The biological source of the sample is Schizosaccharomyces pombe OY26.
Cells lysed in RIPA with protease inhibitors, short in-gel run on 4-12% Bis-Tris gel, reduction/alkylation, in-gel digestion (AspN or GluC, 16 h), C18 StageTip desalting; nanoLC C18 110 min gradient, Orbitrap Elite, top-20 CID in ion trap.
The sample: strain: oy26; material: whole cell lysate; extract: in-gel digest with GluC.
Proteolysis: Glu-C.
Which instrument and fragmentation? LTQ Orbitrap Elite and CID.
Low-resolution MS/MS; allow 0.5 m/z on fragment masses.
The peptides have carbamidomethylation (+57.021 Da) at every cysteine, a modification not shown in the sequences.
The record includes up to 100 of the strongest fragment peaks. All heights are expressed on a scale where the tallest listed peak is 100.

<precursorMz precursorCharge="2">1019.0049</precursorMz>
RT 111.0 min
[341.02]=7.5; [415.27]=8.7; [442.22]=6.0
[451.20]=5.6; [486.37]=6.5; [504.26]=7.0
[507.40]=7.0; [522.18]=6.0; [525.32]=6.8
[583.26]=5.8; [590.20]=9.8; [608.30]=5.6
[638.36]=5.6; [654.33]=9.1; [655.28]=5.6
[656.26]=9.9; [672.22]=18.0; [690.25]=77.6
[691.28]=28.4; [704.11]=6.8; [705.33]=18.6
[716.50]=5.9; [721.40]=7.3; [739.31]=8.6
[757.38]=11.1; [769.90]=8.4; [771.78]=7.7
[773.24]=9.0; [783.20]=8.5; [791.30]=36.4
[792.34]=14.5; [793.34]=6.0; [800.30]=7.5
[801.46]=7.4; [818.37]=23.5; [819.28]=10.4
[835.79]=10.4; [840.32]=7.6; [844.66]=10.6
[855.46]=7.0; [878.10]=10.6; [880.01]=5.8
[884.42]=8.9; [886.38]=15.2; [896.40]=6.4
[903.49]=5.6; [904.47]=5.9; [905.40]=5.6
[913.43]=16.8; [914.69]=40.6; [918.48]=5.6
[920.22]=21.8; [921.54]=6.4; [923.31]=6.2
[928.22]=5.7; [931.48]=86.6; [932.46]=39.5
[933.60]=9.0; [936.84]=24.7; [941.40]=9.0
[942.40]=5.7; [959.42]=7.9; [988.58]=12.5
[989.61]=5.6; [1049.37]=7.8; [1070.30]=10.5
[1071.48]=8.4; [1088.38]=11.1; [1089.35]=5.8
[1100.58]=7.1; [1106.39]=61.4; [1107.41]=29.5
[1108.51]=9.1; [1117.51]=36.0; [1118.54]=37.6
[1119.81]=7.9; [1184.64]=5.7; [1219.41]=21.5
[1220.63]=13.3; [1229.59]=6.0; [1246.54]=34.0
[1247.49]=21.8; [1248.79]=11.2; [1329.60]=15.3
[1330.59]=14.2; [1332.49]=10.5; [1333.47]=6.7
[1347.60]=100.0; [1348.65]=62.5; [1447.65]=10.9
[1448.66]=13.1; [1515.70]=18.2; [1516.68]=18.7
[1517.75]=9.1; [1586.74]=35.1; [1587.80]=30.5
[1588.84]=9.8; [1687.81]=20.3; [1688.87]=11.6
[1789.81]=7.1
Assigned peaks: y4 (451.20), y5 +A (522.18), y7 +PA (690.25), y8 +T (791.30), y9 +E (920.22), y10 +E (1049.37), y11 +G (1106.39), y12 +L (1219.41), y13 +L (1332.49), y14 +D (1447.65), b5 (590.20), b6 +D (705.33), b7 +L (818.37), b8 +L (931.48), b9 +G (988.58), b10 +E (1117.51), b11 +E (1246.54), b12 +T (1347.60), b14 +PA (1515.70), b15 +A (1586.74), b16 +T (1687.81), y5-18 (504.26), y7-18 (672.22), y8-18 (773.24), y11-18 (1088.38), b7-18 (800.30), b8-18 (913.43), b10-17 (1100.58), b11-17 (1229.59), b12-18 (1329.60), a4 (415.27), a8 (903.49), y7 isotope (691.28), y8 isotope (792.34), b7 isotope (819.28), b8 isotope (932.46), b9 isotope (989.61), y11-18 isotope (1089.35), y11 isotope (1107.41), b11 isotope (1247.49), y13 isotope (1333.47), b12 isotope (1348.65), b14 isotope (1516.68), b15 isotope (1587.80), b16 isotope (1688.87)
First choice: SKNLFDLLGEETPAATTTE
Reliability: very strong
Next best: n/a
Calculated mass: 2035.9950 Da
Share of listed intensity explained: 67%
Protein match: Ribosome-associated protein oga1 (oga1, O42914)
Protein positions: 5-23
Taxon: Schizosaccharomyces pombe
Cleavage: one end was not made by the enzyme
Order not shown by the fragments: S1-F5, P13-A14, T17-E19